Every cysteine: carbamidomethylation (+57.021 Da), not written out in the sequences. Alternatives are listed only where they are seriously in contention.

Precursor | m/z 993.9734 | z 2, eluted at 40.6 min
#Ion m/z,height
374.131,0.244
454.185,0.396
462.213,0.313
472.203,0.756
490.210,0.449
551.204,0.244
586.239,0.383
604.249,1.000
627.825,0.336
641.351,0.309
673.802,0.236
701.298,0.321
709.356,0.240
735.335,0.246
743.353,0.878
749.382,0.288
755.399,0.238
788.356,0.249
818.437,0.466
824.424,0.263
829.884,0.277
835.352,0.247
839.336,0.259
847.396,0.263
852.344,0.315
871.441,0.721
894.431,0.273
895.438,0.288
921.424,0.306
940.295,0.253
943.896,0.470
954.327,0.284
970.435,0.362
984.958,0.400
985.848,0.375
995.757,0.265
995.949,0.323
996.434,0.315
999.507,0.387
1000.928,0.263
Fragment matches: 604.249: b6+ | 743.353: y6+ | 472.203: b5-H2O+ | 871.441: y7+ | 490.210: b5+ | 984.958: precursor-H2O++ | 999.507: y8+ | 586.239: b6-H2O+ | 970.435: b10-H2O+ | 701.298: b7+ | 462.213: a5+ | 641.351: internal PSSIQK | 749.382: y13++ | 894.431: b17-H2O++ | 788.356: b8+
Peptide matches:
- SDSTVNPSSIQKPTYSLY (0.90)
PTMs: none
Molecular formula: C87H135N21O32
Calculated monoisotopic mass: 1985.9582 Da
Precursor mass error: -13.1 ppm
Bond coverage: 7 of 17
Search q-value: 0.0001
Observed mass: 1985.932 Da
Residues the ladder does not order: S1-V5, S9-I10, P13-Y18

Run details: Sample conditions: organism: Macaca fascicularis; material: sperm. Proteins were cut into peptides with trypsin. Measured on timsTOF Pro.